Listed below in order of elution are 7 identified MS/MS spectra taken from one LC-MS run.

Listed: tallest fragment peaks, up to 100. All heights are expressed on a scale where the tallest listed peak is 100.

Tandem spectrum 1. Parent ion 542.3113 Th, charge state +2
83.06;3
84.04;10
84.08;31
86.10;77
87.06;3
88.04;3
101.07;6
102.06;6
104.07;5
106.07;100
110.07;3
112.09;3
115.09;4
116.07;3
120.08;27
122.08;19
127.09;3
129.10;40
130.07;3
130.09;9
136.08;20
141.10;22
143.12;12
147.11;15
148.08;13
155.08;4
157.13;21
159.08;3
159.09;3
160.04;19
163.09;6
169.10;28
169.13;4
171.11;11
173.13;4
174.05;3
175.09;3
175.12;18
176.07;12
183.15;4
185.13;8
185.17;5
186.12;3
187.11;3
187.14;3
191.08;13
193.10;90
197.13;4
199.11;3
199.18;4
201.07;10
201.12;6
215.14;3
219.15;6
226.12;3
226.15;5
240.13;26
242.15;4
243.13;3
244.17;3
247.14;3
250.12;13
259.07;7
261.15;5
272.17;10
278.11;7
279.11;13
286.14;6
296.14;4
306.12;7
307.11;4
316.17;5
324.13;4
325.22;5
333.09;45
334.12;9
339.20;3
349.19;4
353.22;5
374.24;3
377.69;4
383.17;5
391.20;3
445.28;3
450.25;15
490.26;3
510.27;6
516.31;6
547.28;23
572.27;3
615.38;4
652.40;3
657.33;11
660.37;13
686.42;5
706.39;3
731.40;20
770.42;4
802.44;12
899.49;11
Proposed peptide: ALPAALGVSER - almost certain
Formula: C47H82N14O15; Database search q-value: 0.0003
Matched peaks: 175.12 -> y1 | 391.20 -> y3 | 490.26 -> y4 | 547.28 -> y5 | 660.37 -> y6 | 731.40 -> y7 | 802.44 -> y8 | 899.49 -> y9 | 450.25 -> y9++ | 185.13 -> b2 | 353.22 -> b4 | 157.13 -> a2 | 325.22 -> a4 | 240.13 -> internal-PAA | 242.15 -> internal-ALG | 84.04 -> imm. E-H2O | 86.10 -> imm. L/I | 102.06 -> imm. E | 112.09 -> imm. R-NH3

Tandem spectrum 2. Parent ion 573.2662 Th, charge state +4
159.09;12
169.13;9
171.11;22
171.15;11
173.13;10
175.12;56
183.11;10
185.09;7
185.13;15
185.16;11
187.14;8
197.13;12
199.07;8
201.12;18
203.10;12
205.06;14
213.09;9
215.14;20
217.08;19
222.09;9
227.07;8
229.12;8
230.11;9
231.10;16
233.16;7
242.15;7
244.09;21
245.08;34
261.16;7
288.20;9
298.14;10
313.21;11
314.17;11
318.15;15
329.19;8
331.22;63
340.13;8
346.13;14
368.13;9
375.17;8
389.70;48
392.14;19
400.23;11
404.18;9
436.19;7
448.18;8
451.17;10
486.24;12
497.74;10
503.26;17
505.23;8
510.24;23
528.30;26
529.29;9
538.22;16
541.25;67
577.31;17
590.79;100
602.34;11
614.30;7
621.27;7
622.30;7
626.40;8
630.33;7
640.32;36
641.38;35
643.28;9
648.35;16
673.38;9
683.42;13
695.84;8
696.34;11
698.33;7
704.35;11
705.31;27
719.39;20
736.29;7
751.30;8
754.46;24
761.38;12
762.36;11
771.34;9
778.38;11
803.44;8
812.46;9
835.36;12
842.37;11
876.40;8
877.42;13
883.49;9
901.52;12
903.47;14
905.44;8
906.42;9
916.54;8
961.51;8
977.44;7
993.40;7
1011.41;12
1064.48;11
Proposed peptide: GIM[Oxidation]GYTEDQVVSTDFQGDRR - almost certain
Formula: C95H148N28O36S; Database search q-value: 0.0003
Matched peaks: 175.12 -> y1 | 331.22 -> y2 | 503.26 -> y4 | 778.38 -> y6 | 389.70 -> y6++ | 497.74 -> y8++ | 541.25 -> y9++ | 590.79 -> y10++ | 640.32 -> y11++ | 704.35 -> y12++ | 171.11 -> b2 | 318.15 -> b3 | 375.17 -> b4 | 1011.41 -> b9 | 313.21 -> y2-H2O | 486.24 -> y4-NH3 | 614.30 -> y5-NH3 | 876.40 -> y7-NH3 | 977.44 -> y8-NH3 | 1064.48 -> y9-NH3 | 695.84 -> y12-NH3++ | 621.27 -> b6-H2O | 993.40 -> b9-H2O | 346.13 -> internal-TED | 368.13 -> internal-M[Oxidation]GY | 448.18 -> internal-DFQG | 696.34 -> y12-NH3++ iso1

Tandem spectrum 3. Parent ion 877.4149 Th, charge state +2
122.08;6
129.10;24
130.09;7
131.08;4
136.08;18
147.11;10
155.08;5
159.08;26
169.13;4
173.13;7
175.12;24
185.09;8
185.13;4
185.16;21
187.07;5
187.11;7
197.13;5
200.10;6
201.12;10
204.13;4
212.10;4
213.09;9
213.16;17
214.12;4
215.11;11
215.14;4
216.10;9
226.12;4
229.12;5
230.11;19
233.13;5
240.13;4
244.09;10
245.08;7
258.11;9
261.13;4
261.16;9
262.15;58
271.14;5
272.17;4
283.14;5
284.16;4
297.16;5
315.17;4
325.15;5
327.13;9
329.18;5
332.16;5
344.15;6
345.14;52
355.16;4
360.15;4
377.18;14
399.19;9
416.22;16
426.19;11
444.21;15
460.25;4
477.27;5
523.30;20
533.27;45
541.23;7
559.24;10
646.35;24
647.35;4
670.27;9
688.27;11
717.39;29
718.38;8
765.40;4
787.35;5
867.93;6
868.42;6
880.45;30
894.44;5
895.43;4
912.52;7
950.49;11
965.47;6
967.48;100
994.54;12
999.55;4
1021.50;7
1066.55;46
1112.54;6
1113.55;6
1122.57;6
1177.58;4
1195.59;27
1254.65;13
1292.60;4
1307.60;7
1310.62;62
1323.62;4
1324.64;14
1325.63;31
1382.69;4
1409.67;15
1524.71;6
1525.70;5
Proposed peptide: TGADVDEVSYAIGVDSR - almost certain
Formula: C73H116N20O30; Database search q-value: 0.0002
Matched peaks: 175.12 -> y1 | 262.15 -> y2 | 377.18 -> y3 | 533.27 -> y5 | 646.35 -> y6 | 717.39 -> y7 | 880.45 -> y8 | 967.48 -> y9 | 1066.55 -> y10 | 1195.59 -> y11 | 1310.62 -> y12 | 1524.71 -> y14 | 159.08 -> b2 | 230.11 -> b3 | 345.14 -> b4 | 444.21 -> b5 | 559.24 -> b6 | 688.27 -> b7 | 787.35 -> b8 | 360.15 -> y3-NH3 | 1177.58 -> y11-H2O | 1292.60 -> y12-H2O | 212.10 -> b3-H2O | 327.13 -> b4-H2O | 426.19 -> b5-H2O | 541.23 -> b6-H2O | 670.27 -> b7-H2O | 131.08 -> a2 | 416.22 -> a5 | 185.13 -> internal-AI | 187.07 -> internal-AD | 187.11 -> internal-VS | 201.12 -> internal-EV-CO | 229.12 -> internal-EV | 244.09 -> internal-GAD | 245.08 -> internal-DE | 344.15 -> internal-VDE | 136.08 -> imm. Y

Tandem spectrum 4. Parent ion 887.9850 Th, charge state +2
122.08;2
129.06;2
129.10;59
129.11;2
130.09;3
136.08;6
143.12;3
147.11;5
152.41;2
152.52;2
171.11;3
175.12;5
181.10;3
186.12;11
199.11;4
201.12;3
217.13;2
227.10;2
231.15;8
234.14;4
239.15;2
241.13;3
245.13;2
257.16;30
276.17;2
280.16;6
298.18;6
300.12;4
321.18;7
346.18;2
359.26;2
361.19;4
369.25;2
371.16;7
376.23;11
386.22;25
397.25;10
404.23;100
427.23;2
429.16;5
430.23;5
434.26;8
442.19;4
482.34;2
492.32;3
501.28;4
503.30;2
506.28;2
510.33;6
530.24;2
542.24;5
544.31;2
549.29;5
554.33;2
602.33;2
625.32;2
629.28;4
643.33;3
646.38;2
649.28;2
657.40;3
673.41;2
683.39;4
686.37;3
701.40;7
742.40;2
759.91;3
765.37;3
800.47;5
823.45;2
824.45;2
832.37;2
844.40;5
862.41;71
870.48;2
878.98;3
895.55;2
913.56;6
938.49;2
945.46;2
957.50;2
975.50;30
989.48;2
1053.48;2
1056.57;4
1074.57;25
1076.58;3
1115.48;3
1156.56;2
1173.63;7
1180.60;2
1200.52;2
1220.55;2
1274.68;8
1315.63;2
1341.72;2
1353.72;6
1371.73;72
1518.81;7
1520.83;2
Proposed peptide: AGKFPTVVLPSEDLSSK - almost certain
Formula: C80H131N19O26; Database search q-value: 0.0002
Matched peaks: 147.11 -> y1 | 234.14 -> y2 | 321.18 -> y3 | 434.26 -> y4 | 549.29 -> y5 | 765.37 -> y7 | 862.41 -> y8 | 975.50 -> y9 | 1074.57 -> y10 | 1173.63 -> y11 | 1274.68 -> y12 | 1371.73 -> y13 | 686.37 -> y13++ | 1518.81 -> y14 | 759.91 -> y14++ | 129.06 -> b2 | 257.16 -> b3 | 404.23 -> b4 | 501.28 -> b5 | 602.33 -> b6 | 701.40 -> b7 | 800.47 -> b8 | 913.56 -> b9 | 1341.72 -> b13 | 129.10 -> y1-H2O | 130.09 -> y1-NH3 | 844.40 -> y8-H2O | 957.50 -> y9-H2O | 1056.57 -> y10-H2O | 1353.72 -> y13-H2O | 239.15 -> b3-H2O | 386.22 -> b4-H2O | 683.39 -> b7-H2O | 895.55 -> b9-H2O | 376.23 -> a4 | 878.98 -> prec-H2O++ | 171.11 -> internal-PT-CO | 181.10 -> internal-PT-H2O | 186.12 -> internal-GK | 199.11 -> internal-PT | 201.12 -> internal-TV | 217.13 -> internal-FP-CO | 245.13 -> internal-FP | 276.17 -> internal-KF | 280.16 -> internal-PTV-H2O | 298.18 -> internal-PTV | 346.18 -> internal-FPT | 397.25 -> internal-PTVV | 429.16 -> internal-PSED | 510.33 -> internal-PTVVL | 542.24 -> internal-PSEDL | 629.28 -> internal-PSEDLS

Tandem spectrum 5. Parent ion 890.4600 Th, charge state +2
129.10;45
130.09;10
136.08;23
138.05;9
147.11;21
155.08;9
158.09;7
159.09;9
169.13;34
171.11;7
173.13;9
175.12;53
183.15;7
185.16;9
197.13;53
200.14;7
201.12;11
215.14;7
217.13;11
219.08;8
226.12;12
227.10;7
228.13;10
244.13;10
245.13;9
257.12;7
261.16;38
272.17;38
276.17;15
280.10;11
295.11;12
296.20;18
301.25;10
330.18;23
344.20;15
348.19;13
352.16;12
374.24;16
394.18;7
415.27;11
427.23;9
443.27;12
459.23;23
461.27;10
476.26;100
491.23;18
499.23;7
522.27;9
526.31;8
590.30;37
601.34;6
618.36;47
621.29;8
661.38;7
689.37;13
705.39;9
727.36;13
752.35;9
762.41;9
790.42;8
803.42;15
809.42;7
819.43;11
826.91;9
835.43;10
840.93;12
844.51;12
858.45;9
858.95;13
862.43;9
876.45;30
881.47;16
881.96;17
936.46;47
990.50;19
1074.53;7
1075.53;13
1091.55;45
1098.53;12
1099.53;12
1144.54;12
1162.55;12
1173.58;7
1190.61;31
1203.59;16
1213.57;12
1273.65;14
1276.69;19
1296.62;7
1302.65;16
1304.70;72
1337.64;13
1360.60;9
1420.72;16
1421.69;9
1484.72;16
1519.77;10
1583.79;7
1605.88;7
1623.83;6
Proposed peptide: VPVFM[Oxidation]VTNGGGSPFLNK - almost certain
Formula: C81H126N20O23S; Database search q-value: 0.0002
Matched peaks: 147.11 -> y1 | 261.16 -> y2 | 374.24 -> y3 | 618.36 -> y5 | 705.39 -> y6 | 762.41 -> y7 | 819.43 -> y8 | 876.45 -> y9 | 990.50 -> y10 | 1091.55 -> y11 | 1190.61 -> y12 | 1337.64 -> y13 | 1484.72 -> y14 | 1583.79 -> y15 | 840.93 -> y16++ | 197.13 -> b2 | 296.20 -> b3 | 443.27 -> b4 | 590.30 -> b5 | 689.37 -> b6 | 790.42 -> b7 | 1075.53 -> b11 | 1162.55 -> b12 | 1519.77 -> b15 | 129.10 -> y1-H2O | 130.09 -> y1-NH3 | 244.13 -> y2-NH3 | 601.34 -> y5-NH3 | 858.45 -> y9-H2O | 1074.53 -> y11-NH3 | 1173.58 -> y12-NH3 | 1273.65 -> y13-CH4SO | 1420.72 -> y14-CH4SO | 526.31 -> b5-CH4SO | 1144.54 -> b12-H2O | 169.13 -> a2 | 415.27 -> a4 | 661.38 -> a6 | 344.20 -> internal-PVF | 394.18 -> internal-VFM[Oxidation] | 491.23 -> internal-PVFM[Oxidation]

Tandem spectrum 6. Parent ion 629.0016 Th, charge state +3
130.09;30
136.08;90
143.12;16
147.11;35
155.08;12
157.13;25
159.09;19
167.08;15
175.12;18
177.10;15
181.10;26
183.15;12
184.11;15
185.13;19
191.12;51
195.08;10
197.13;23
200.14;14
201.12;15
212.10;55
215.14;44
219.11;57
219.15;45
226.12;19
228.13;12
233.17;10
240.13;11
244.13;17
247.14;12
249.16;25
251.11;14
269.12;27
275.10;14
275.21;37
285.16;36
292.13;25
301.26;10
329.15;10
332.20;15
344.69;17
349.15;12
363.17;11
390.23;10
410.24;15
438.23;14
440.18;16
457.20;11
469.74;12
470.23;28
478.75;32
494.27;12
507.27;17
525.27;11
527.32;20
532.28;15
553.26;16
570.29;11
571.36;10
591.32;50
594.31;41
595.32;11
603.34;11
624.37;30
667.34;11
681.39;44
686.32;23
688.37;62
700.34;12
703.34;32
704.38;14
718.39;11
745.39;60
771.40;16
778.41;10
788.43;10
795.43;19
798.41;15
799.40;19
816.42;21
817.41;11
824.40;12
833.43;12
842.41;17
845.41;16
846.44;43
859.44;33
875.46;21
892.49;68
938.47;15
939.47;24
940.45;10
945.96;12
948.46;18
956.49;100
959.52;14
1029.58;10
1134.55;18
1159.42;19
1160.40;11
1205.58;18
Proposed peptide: FVDGLNGLIPNGPPSM[Oxidation]IK - almost certain
Formula: C85H137N21O25S; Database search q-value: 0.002
Matched peaks: 147.11 -> y1 | 494.27 -> y4 | 591.32 -> y5 | 688.37 -> y6 | 344.69 -> y6++ | 745.39 -> y7 | 859.44 -> y8 | 956.49 -> y9 | 478.75 -> y9++ | 247.14 -> b2 | 532.28 -> b5 | 703.34 -> b7 | 816.42 -> b8 | 130.09 -> y1-NH3 | 527.32 -> y5-CH4SO | 624.37 -> y6-CH4SO | 681.39 -> y7-CH4SO | 842.41 -> y8-NH3 | 892.49 -> y9-CH4SO | 938.47 -> y9-H2O | 939.47 -> y9-NH3 | 469.74 -> y9-H2O++ | 470.23 -> y9-NH3++ | 686.32 -> b7-NH3 | 798.41 -> b8-H2O | 799.40 -> b8-NH3 | 219.15 -> a2 | 788.43 -> a8 | 269.12 -> internal-PNG | 285.16 -> internal-GLN

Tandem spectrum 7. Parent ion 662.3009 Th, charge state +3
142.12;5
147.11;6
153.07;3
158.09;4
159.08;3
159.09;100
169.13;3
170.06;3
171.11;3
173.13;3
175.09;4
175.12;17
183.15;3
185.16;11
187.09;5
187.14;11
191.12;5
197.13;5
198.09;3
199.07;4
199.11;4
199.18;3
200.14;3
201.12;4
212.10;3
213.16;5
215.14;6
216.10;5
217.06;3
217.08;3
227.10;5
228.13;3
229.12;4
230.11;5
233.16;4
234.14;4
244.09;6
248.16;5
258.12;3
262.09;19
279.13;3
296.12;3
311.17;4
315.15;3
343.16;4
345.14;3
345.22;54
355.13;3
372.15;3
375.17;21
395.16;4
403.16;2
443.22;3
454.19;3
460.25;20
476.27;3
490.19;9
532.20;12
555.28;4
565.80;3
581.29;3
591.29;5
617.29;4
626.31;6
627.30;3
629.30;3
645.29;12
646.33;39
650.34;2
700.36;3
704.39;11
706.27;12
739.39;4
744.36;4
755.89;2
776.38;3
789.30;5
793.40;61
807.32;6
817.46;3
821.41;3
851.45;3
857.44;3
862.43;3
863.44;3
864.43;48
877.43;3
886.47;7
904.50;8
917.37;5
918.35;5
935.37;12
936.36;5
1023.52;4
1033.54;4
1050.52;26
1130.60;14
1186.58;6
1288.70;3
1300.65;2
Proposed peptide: M[Oxidation]NIDTDTQWAFWDGLR - almost certain
Formula: C88H125N23O28S; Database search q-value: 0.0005
Matched peaks: 175.12 -> y1 | 345.22 -> y3 | 460.25 -> y4 | 646.33 -> y5 | 793.40 -> y6 | 864.43 -> y7 | 1050.52 -> y8 | 262.09 -> b2 | 375.17 -> b3 | 490.19 -> b4 | 706.27 -> b6 | 807.32 -> b7 | 935.37 -> b8 | 158.09 -> y1-NH3 | 443.22 -> y4-NH3 | 629.30 -> y5-NH3 | 315.15 -> y5-NH3++ | 776.38 -> y6-NH3 | 198.09 -> b2-CH4SO | 311.17 -> b3-CH4SO | 917.37 -> b8-H2O | 918.35 -> b8-NH3 | 171.11 -> internal-GL | 199.07 -> internal-DT-H2O | 200.14 -> internal-NI-CO | 201.12 -> internal-ID-CO | 212.10 -> internal-TQ-H2O | 217.08 -> internal-DT | 228.13 -> internal-NI | 229.12 -> internal-ID | 230.11 -> internal-TQ | 258.12 -> internal-WA | 343.16 -> internal-NID | 345.14 -> internal-DTQ | 159.09 -> imm. W

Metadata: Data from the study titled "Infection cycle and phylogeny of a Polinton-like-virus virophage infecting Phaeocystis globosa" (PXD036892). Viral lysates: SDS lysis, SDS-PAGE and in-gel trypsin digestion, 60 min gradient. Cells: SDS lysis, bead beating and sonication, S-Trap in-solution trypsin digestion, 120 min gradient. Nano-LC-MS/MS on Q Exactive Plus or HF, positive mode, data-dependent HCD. Experimental condition: method: Q Exactive HF. The digest was prepared with trypsin. Which fragmentation method? HCD.